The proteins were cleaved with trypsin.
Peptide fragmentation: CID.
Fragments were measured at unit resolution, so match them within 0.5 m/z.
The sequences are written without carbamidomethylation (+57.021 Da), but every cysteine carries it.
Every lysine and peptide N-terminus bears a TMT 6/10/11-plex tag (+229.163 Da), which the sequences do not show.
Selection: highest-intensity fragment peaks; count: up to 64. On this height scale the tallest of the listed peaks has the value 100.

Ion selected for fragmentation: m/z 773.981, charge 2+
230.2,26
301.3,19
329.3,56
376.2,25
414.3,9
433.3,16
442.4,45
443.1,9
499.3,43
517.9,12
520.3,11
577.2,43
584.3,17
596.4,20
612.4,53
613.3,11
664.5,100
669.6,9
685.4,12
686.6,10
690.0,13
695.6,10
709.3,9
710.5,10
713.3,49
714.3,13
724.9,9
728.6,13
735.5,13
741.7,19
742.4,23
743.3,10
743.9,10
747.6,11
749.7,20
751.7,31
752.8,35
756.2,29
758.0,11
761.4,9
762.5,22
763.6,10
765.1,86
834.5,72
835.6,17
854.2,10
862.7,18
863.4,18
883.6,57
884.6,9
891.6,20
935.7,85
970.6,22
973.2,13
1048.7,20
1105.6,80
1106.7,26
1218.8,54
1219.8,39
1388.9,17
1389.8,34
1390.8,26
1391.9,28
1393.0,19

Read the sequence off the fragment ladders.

Charge 2+ and m/z 773.981 put the neutral mass of the precursor at 1545.947 Da.

y ladder as read from the C-terminus, with water plus a proton (19.018) as the base:
y1 376.2: +357.2 = K(+229.16)
y2 433.3: +57.1 = G
y3 520.3: +87.0 = S
y4 577.2: +56.9 = G
y5 664.5: +87.3 = S
y7 834.5: +170.0 = possibly A + V, or G + L/I (order not shown)
y8 935.7: +101.2 = T
y9 1048.7: +113.0 = L/I
y10 1105.6: +56.9 = G
y11 1218.8: +113.2 = L/I
From the last y ion to the whole peptide (MH+): 328.2 = V with the terminal +229.16

Stepping through the b ions from the N-terminus, beginning from a proton (1.007):
b1 329.3: +328.3 = V with the terminal +229.16
b2 442.4: +113.1 = L/I
b3 499.3: +56.9 = G
b4 612.4: +113.1 = L/I
b5 713.3: +100.9 = T
b7 883.6: +170.3 = possibly A + V, or G + L/I (order not shown)
b8 970.6: +87.0 = S

These singly charged ions give only part of the sequence: VLGLT[170.3]SGSGK. Each L may be isoleucine.

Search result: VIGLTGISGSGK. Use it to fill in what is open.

170.3 Da is GI, whose residues add up to 170.106.
Total: 1545.950 Da calculated, 1545.947 Da from the precursor.

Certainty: high
Interpreted peaks:
376.2 y1
433.3 y2
520.3 y3
577.2 y4
664.5 y5
834.5 y7
935.7 y8
1048.7 y9
1105.6 y10
1218.8 y11
329.3 b1
442.4 b2
499.3 b3
612.4 b4
713.3 b5
883.6 b7
970.6 b8
301.3 a1
414.3 a2
685.4 a5
765.1 prec-H2O 2+
613.3 b4 M+1
714.3 b5 M+1
835.6 y7 M+1
884.6 b7 M+1
1106.7 y10 M+1
1219.8 y11 M+1